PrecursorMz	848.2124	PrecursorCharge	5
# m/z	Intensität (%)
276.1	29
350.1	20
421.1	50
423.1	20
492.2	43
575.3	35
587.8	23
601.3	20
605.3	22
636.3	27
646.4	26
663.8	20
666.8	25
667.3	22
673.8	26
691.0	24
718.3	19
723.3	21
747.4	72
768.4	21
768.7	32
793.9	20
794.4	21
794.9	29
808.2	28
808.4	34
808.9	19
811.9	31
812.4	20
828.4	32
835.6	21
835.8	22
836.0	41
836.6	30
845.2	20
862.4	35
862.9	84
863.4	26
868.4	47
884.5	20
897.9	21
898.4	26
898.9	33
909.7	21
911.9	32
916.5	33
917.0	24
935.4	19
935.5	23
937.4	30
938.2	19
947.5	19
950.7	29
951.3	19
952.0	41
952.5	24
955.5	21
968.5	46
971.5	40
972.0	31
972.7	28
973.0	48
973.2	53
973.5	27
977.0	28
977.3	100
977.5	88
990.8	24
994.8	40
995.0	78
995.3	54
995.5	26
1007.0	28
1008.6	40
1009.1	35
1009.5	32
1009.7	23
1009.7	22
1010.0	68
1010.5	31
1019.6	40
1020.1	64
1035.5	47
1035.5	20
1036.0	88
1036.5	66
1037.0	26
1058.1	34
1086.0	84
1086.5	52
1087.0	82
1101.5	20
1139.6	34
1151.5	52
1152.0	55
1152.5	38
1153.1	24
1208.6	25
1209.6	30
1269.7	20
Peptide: TTM[+15.9949]AALYTHHQYIAGFIMTGAFAHGAIFFIRDFDEEK
Confidence: 99%
Modified residues: oxidation on M3
Elemental formula: C196H282N48O54S2
Share of listed intensity explained: 18%
Cleavages seen: 15 of 36
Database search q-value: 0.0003
Source protein: Photosystem I P700 chlorophyll a apoprotein A2 (psaB, P19431)
Residues: 366-402
Order not fixed by the main ion series: T1-M3, T8-Q11, I13-F16, A21-H24, G25-D32, F33-E35, E36-K37
Fragment matches: 276.1 (y2+), 350.1 (b3+), 421.1 (b4+), 492.2 (b5+), 605.3 (b6+), 636.3 (b11++), 667.3 (y5+), 691.0 (y18+++), 768.4 (b7+), 793.9 (y13++), 911.9 (b16++), 935.5 (y25+++), 968.5 (b17++), 1007.0 (y17++), 1036.0 (y18++), 1086.0 (y19++), 1152.0 (y20++)

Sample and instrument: The sample material stems from Euglena gracilis. Euglena gracilis cells were grown aerobically in nitrogen-free medium and then shifted to sealed, dark, non-shaken anaerobic incubation for 2 days, to study metabolic adaptation to anoxia. Global proteome, phosphoproteome and ubiquitome were profiled with three biological replicates per condition; these runs are the ubiquitinome (K-GG enriched) set. The sample: strain: NIES-48; material: cells; treatment: aerobic; medium: nitrogen-free modified Cramer-Myers medium pH 3.5; extract: K-epsilon-GG ubiquitin remnant peptide enrichment; method: timsTOF HT, 60 min gradient, DDA. Cleavage enzyme: trypsin. Fragment masses are of low resolution, good to about 0.5 m/z.